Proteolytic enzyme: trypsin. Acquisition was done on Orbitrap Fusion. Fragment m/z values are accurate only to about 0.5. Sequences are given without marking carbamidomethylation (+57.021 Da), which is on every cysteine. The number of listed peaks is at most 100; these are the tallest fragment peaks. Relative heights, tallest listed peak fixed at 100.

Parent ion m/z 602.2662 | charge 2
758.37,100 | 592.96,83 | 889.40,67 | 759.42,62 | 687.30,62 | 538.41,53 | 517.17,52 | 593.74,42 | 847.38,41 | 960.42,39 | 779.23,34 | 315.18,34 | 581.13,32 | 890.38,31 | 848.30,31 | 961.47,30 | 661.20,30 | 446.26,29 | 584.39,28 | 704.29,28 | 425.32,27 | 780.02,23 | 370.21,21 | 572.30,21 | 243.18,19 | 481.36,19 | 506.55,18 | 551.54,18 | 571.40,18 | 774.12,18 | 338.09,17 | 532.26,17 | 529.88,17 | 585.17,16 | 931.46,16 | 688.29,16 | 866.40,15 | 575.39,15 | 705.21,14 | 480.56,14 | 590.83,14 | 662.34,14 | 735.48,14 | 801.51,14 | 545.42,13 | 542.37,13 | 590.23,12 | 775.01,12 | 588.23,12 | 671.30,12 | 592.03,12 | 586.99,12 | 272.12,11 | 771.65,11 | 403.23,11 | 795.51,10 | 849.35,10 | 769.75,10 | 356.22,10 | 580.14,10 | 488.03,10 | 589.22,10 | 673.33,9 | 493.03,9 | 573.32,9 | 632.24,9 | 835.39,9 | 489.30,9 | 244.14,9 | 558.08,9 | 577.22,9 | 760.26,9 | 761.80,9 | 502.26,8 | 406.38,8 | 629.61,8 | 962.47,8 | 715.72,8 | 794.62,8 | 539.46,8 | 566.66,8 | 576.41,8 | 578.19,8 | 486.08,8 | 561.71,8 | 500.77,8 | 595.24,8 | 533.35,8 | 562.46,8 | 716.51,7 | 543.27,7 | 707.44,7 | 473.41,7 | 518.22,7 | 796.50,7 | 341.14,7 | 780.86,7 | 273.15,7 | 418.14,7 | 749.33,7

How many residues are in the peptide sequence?
The peptide is 10 residues long.

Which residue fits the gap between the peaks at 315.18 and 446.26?
The peaks are 131.08 apart, matching methionine (M) with residue mass 131.04.

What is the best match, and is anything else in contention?
AGWMADFSYR
Confidence: near certain
Close rivals: n/a

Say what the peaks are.
338.09 -> y2, 425.32 -> y3, 572.30 -> y4, 687.30 -> y5, 758.37 -> y6, 889.40 -> y7, 538.41 -> y8++, 315.18 -> b3, 446.26 -> b4, 517.17 -> b5, 632.24 -> b6, 779.23 -> b7, 866.40 -> b8, 418.14 -> a4, 592.96 -> parent-H2O++, 518.22 -> b5 iso1, 573.32 -> y4 iso1, 688.29 -> y5 iso1, 759.42 -> y6 iso1, 890.38 -> y7 iso1